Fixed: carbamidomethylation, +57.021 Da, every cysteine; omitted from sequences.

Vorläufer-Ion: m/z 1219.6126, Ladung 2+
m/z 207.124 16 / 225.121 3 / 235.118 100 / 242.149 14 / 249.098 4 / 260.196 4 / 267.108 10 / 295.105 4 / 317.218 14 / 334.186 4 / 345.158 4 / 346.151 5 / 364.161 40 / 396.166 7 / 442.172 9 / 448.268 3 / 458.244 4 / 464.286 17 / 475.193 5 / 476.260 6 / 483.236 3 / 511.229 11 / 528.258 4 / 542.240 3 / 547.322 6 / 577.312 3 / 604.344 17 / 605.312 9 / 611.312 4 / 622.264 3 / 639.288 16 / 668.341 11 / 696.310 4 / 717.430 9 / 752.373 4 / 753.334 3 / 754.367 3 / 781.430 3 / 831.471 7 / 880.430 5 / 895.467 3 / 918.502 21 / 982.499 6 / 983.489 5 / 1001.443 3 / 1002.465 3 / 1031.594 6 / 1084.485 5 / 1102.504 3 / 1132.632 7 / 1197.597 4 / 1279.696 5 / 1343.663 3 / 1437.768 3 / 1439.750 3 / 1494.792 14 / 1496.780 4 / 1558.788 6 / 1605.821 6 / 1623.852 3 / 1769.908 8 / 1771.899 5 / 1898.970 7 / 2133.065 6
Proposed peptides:
* LQPHEFQGGTFTISNLGM[Oxidation]FGIK, probability 0.99
Chemical formula: C111H168N28O32S; Calculated mass: 2437.2100 Da; Error: +0.3 ppm; Share of listed intensity explained: 53%; From protein: Dihydrolipoyllysine-residue acetyltransferase component of pyruvate dehydrogenase complex, mitochondrial (Dlat, Q8BMF4); Location: 548-569; Protein's organism: Mus musculus; Precursor neutral mass: 2437.211 Da
Interpreted peaks:
m/z 207.124 16 = ? / 225.121 3 = b2-NH3 / 235.118 100 = ? / 242.149 14 = b2 / 249.098 4 = ? / 260.196 4 = y2 / 267.108 10 = ? / 295.105 4 = ? / 317.218 14 = y3 / 334.186 4 = ? / 345.158 4 = ? / 346.151 5 = internal-PHE-H2O / 364.161 40 = internal-PHE / 396.166 7 = ? / 442.172 9 = ? / 448.268 3 = a4 / 458.244 4 = ? / 464.286 17 = y4 / 475.193 5 = ? / 476.260 6 = b4 / 483.236 3 = ? / 511.229 11 = internal-PHEF / 528.258 4 = ? / 542.240 3 = ? / 547.322 6 = y5-CH4SO / 577.312 3 = ? / 604.344 17 = y6-CH4SO / 605.312 9 = ? / 611.312 4 = ? / 622.264 3 = ? / 639.288 16 = internal-PHEFQ / 668.341 11 = y6 / 696.310 4 = internal-PHEFQG / 717.430 9 = y7-CH4SO / 752.373 4 = b6 / 753.334 3 = ? / 754.367 3 = ? / 781.430 3 = y7 / 831.471 7 = y8-CH4SO / 880.430 5 = b7 / 895.467 3 = y8 / 918.502 21 = y9-CH4SO / 982.499 6 = y9 / 983.489 5 = ? / 1001.443 3 = ? / 1002.465 3 = ? / 1031.594 6 = ? / 1084.485 5 = ? / 1102.504 3 = ? / 1132.632 7 = y11-CH4SO / 1197.597 4 = ? / 1279.696 5 = y12-CH4SO / 1343.663 3 = ? / 1437.768 3 = y14-CH4SO / 1439.750 3 = ? / 1494.792 14 = y15-CH4SO / 1496.780 4 = ? / 1558.788 6 = y15 / 1605.821 6 = ? / 1623.852 3 = ? / 1769.908 8 = y17-CH4SO / 1771.899 5 = ? / 1898.970 7 = y18-CH4SO / 2133.065 6 = y20-CH4SO

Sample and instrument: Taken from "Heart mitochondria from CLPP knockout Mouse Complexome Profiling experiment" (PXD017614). The sample material stems from Mus musculus. Sample details: material: heart mitochondria; extract: digitonin, BN-PAGE gel slices. The protease here was trypsin. Data were collected on Q Exactive. Note that fragments of known charge are reported as if singly charged.